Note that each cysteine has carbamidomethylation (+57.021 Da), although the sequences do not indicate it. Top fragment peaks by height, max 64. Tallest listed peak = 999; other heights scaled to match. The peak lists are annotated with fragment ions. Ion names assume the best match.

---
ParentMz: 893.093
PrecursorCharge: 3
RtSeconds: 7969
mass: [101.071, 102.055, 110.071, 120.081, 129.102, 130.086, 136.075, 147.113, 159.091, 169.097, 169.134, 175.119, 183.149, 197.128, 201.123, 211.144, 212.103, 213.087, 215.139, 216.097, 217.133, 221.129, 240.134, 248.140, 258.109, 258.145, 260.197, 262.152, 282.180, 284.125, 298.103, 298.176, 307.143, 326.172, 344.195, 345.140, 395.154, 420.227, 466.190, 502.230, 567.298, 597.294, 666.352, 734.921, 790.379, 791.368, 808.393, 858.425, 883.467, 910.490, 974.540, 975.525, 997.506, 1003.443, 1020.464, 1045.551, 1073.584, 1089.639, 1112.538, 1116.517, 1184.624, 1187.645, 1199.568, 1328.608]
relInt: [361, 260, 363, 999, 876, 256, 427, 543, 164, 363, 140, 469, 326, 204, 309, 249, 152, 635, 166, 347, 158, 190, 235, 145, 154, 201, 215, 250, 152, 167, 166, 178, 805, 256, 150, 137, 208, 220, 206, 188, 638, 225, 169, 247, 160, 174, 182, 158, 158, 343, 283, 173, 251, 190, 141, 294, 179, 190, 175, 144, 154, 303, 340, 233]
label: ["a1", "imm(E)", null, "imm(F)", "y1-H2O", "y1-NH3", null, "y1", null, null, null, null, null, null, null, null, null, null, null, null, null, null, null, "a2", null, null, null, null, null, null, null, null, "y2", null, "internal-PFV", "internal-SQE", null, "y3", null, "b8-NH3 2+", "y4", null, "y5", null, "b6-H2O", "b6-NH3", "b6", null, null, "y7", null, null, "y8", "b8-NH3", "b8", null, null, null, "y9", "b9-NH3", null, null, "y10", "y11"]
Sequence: QFKEQFPDISQESDSPFVFICK selected as M+1 (0.75); QFKEQFPDISQ[+0.9840]ESDSPFVFICK (0.10)
Protein: Activating signal cointegrator 1 (TRIP4, Q15650) | Residues: 521-542 | Organism: Homo sapiens | Precursor neutral mass: 2676.257 Da (M+1 peak)

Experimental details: In terms of species, the sample is from Homo sapiens. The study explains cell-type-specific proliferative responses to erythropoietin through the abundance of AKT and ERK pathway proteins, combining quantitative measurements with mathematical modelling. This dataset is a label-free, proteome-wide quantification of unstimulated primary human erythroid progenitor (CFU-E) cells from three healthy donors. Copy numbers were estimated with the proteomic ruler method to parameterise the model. Sample conditions: strain: primary erythroid progenitor (CFU-E) cells; material: whole cell lysate; clinical group: healthy donor; treatment: unstimulated, growth factor deprived; method: label-free LC-MS/MS, Q Exactive. Digestion enzyme: trypsin. Fragmentation method: HCD.